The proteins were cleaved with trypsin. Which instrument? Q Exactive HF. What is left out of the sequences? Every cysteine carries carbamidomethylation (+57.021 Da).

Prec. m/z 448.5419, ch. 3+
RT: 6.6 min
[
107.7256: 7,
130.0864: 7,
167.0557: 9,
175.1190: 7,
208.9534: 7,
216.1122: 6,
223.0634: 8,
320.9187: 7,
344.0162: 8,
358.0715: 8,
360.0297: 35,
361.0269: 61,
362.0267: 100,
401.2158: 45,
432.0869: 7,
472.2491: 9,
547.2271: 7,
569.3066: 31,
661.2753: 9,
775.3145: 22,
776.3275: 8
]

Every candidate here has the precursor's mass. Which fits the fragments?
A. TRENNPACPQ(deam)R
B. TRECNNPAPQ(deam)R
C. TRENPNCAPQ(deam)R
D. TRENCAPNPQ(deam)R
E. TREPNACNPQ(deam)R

B, which is TRECNNPAPQ(deam)R.

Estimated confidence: 95%
Ion assignments: [(175.1190, "y1"), (401.2158, "y3"), (472.2491, "y4"), (547.2271, "b4"), (569.3066, "y5"), (661.2753, "b5"), (775.3145, "b6")]